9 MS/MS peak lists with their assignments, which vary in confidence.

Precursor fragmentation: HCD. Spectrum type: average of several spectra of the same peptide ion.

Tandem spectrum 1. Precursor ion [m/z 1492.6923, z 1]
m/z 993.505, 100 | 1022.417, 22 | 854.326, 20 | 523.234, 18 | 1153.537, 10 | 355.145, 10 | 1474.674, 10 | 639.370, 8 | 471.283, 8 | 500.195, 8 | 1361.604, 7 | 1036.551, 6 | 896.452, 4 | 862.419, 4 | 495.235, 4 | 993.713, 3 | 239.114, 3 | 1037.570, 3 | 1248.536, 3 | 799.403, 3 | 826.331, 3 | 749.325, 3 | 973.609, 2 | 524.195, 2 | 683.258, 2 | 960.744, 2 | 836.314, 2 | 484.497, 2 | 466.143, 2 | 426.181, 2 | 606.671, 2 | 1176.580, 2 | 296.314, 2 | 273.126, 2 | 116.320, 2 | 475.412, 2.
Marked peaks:
239.114: b2
355.145: C(cam)PP internal
426.181: PC(cam)PA internal
471.283: y4
500.195: b4
523.234: PPC(cam)PA internal
639.370: y6
799.403: y7
826.331: a7
836.314: b7-H2O
854.326: b7
896.452: y8
993.505: y9
1022.417: b9
1153.537: y10
1361.604: b12
1474.674: precursor-H2O
Suggested sequence: THTC(cam)PPC(cam)PAPELL (99%)
PTMs: carbamidomethylation on C4 and carbamidomethylation on C7
Elemental formula: C64H101N17O20S2

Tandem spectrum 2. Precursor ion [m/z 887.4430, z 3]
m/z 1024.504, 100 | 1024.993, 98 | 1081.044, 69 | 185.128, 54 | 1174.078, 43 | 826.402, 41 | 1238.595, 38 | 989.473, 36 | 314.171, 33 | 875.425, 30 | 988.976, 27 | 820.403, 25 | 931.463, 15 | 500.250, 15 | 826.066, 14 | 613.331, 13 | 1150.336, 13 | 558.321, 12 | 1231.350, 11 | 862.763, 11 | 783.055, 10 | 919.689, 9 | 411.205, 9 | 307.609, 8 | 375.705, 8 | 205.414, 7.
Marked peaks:
185.128: b2
314.171: b3
500.250: b4
558.321: y5
613.331: b5
783.055: y18^3
826.066: y19^3
931.463: y14^2
988.976: y15^2
989.473: y15^2 isotope
1024.504: y16^2
1024.993: y16^2 isotope
1081.044: y17^2
1174.078: y18^2
1238.595: y19^2
Suggested sequence: ALEWLADIW(ox)WDDK(ox)KHYNPSLK (35%); or ALEWLADIWW(ox)DDK(ox)KHYNPSLK (35%); or ALEWLADIWWDDK(ox)KH(ox)YNPSLK (20%)
Localization is not certain.

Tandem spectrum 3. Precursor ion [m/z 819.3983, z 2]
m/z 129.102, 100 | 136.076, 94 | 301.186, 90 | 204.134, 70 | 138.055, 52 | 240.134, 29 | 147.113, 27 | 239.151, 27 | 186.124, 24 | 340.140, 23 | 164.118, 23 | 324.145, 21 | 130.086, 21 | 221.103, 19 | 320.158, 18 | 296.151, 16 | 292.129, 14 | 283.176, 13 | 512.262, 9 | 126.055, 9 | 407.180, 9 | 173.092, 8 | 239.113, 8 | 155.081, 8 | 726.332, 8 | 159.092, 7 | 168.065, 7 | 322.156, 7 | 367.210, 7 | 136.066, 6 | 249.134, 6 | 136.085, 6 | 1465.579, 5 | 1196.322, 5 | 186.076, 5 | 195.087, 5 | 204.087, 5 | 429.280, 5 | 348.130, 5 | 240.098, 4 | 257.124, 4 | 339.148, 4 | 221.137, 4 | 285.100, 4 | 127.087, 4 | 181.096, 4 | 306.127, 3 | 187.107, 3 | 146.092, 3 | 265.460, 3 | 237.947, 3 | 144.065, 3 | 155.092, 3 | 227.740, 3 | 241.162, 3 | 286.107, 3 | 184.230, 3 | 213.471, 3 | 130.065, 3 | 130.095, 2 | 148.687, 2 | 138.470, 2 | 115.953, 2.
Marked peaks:
127.087: PG-CO internal
129.102: a2
130.086: y1-NH3
136.076: immonium Y
147.113: y1
155.081: PG internal
159.092: immonium W
186.124: y2-H2O
187.107: y2-NH3
204.134: y2
257.124: QQ internal
283.176: y3-H2O
285.100: M(ox)H internal
292.129: YQ internal
296.151: HW-CO internal
301.186: y3
320.158: b3
324.145: HW internal
429.280: y4
726.332: b6-CH4SO
Suggested sequence: VGYM(ox)HWYQQKPGK (70%); or VGYMHW(ox)YQQKPGK (10%); or VGYMH(ox)WYQQKPGK (10%)
Localization is not certain.

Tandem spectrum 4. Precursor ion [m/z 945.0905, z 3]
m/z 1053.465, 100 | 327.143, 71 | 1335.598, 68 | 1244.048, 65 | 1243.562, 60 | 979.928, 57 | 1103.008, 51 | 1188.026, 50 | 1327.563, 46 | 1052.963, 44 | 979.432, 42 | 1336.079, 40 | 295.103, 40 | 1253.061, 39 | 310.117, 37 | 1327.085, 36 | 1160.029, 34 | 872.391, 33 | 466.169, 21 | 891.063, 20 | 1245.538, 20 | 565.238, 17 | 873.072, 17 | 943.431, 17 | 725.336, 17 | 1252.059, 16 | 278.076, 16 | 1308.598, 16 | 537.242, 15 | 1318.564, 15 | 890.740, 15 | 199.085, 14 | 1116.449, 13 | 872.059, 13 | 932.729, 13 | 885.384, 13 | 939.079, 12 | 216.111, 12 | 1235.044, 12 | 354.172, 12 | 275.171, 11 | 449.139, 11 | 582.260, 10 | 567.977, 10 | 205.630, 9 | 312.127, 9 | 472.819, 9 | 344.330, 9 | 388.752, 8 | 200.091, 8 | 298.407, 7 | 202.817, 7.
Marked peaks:
275.171: y2
939.079: precursor-H2O^3
943.431: y7
979.432: y16^2
979.928: y16^2 isotope
1052.963: y17^2
1053.465: y17^2 isotope
1188.026: y20^2
1252.059: y21^2
Suggested sequence: W(ox)QQGNVFSC(cam)SVMHEALH(ox)NHYTQK (35%); or W(ox)QQGNVFSC(cam)SVMHEALHNH(ox)YTQK (35%); or W(ox)QQGNVFSC(cam)SVM(ox)HEALHNHYTQK (10%)
Localization is not certain.

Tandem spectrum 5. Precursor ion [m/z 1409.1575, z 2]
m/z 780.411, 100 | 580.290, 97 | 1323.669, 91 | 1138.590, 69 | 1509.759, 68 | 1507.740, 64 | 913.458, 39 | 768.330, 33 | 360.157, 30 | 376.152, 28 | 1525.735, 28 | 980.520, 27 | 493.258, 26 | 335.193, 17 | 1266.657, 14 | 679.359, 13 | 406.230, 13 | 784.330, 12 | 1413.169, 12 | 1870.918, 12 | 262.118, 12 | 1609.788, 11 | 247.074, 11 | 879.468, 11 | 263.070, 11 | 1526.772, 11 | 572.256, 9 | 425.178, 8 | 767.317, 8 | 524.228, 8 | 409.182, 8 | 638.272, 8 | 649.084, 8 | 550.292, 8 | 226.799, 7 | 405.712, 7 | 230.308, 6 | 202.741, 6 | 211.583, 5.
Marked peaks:
262.118: FN internal
263.070: b2
335.193: y3
376.152: b3
406.230: y4
409.182: FNF internal
425.178: NFY internal
493.258: y5
572.256: FNFY internal
580.290: y6
679.359: y7
767.317: b6-NH3
780.411: y8
784.330: b6
879.468: y9
980.520: y10
1138.590: y12
1266.657: y13
1323.669: y14
1509.759: y15
1870.918: y18
Suggested sequence: DM(ox)IFNFYFDVWGQGTTVTVSSASTK (95%)
PTMs: oxidation on M2
Elemental formula: C128H185N29O41S

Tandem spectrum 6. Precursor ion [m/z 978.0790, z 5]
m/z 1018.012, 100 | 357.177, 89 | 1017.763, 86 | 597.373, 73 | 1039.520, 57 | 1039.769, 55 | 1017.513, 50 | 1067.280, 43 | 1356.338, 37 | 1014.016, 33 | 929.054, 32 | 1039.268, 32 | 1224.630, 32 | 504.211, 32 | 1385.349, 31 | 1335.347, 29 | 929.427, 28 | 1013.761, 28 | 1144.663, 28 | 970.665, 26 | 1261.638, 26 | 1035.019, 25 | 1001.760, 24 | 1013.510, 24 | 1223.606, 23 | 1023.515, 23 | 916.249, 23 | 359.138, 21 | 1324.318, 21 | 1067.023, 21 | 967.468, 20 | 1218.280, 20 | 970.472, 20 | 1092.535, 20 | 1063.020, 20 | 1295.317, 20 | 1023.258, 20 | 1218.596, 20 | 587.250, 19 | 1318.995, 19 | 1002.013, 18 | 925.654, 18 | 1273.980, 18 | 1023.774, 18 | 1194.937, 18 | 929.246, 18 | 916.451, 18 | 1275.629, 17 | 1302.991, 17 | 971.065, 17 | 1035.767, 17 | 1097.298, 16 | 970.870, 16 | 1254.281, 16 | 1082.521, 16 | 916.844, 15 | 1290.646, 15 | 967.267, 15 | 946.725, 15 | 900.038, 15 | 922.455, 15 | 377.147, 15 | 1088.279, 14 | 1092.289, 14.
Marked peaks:
357.177: b3
359.138: QM(ox)T-H2O internal
377.147: QM(ox)T internal
504.211: b4
587.250: b5-H2O
597.373: y6
967.468: y16^2
1144.663: y10
1218.596: b11
1223.606: y33^3
1356.338: y37^3
1385.349: y38^3
Suggested sequence: DIQM(ox)TQSPSTLSASVGDRVTITC(cam)SASSRVGYM(ox)HWYQQKPGKAPK (35%); or DIQM(ox)TQSPSTLSASVGDRVTITC(cam)SASSRVGYMHW(ox)YQQKPGKAPK (10%); or DIQM(ox)TQSPSTLSASVGDRVTITC(cam)SASSRVGYMH(ox)WYQQKPGKAPK (5%)
Localization is not certain.

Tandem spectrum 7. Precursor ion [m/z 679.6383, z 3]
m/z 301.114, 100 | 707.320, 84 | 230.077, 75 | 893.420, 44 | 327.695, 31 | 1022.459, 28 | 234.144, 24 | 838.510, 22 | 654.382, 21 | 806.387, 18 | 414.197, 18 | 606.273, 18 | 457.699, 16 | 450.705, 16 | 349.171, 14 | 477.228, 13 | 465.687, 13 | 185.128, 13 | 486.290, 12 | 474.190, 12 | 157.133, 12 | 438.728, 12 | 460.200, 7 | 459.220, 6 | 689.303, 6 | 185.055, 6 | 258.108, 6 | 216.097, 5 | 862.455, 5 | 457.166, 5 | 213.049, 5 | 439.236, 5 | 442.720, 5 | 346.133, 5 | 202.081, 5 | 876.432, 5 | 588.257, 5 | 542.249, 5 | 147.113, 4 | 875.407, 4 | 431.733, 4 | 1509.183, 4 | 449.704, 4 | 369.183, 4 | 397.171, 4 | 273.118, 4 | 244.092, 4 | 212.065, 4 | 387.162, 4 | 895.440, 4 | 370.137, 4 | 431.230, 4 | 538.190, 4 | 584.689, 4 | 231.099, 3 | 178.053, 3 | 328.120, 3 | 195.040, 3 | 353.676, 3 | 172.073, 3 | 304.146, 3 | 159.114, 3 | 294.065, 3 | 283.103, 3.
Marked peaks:
147.113: y1
157.133: AL-CO internal
172.073: GN internal
185.128: AL internal
202.081: a2
212.065: b2-H2O
213.049: b2-NH3
216.097: QS internal
230.077: b2
231.099: TE internal
234.144: y2
244.092: QD internal
258.108: QE internal
273.118: a3
283.103: b3-H2O
301.114: b3
346.133: SGNS internal
349.171: y3
387.162: QSGN internal
397.171: b4-NH3
414.197: b4
459.220: y4-H2O
460.200: y4-NH3
474.190: TEQD internal
477.228: y4
588.257: y5-H2O
606.273: y5
689.303: y6-H2O
707.320: y6
806.387: y7
875.407: y8-H2O
893.420: y8
1022.459: y9
Suggested sequence: DNALQSGNSQESVTEQDSK (99%)
PTMs: none
Elemental formula: C79H129N25O38

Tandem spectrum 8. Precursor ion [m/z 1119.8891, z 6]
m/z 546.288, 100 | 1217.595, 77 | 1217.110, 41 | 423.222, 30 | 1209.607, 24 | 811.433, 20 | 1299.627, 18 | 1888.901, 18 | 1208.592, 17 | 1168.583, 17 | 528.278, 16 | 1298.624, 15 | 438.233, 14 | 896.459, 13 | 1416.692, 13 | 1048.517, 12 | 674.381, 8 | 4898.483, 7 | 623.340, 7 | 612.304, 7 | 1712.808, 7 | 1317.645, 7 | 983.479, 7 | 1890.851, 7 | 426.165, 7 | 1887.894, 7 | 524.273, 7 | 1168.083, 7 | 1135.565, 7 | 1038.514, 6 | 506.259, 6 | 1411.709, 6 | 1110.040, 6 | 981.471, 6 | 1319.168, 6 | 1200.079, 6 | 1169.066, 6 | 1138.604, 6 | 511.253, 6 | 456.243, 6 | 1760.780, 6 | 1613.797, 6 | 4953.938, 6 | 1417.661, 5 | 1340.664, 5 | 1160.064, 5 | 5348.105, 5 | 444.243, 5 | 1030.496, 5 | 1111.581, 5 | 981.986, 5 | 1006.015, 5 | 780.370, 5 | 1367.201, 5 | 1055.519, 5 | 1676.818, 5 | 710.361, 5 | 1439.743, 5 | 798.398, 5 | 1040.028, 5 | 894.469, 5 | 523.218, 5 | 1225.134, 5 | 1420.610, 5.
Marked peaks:
423.222: PEPV internal
426.165: b3
523.218: b4
524.273: PEPVT internal
528.278: y5-H2O
546.288: y5
623.340: PEPVTV internal
674.381: y6
811.433: y7
981.986: y17^2
1030.496: b9-H2O
1038.514: y18^2
1048.517: b9
1138.604: y10
1160.064: y21-H2O^2
1169.066: y21^2
1208.592: y22-H2O^2
1209.607: y34^3
1217.595: y22^2
1298.624: y11
1299.627: y11 isotope
1317.645: y24^2
1367.201: y25^2
1411.709: y12
1416.692: y26^2
1417.661: b12-H2O
1676.818: y31-NH3^2
1887.894: y16-H2O
1888.901: y16-NH3
Suggested sequence: DYFPEPVTVSWNSGALTSGVHTFPAVLQSSGLYSLSSVVTVPSSSLGTQ(deam)TYIC(cam)NVNHKPSNTK (85%)
PTMs: deamidation on Q49 and carbamidomethylation on C53
Elemental formula: C299H458N76O98S

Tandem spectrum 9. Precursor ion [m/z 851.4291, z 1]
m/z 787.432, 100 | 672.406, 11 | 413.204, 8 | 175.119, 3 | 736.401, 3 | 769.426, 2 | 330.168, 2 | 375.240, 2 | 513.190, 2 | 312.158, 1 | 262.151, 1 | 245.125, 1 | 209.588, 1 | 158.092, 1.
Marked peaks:
175.119: y1
262.151: y2
330.168: b3
375.240: y3
413.204: b4-CH4SO
672.406: y6-CH4SO
736.401: y6
787.432: precursor-CH4SO
Suggested sequence: DTLM(ox)ISR (90%)
PTMs: oxidation on M4
Elemental formula: C34H62N10O13S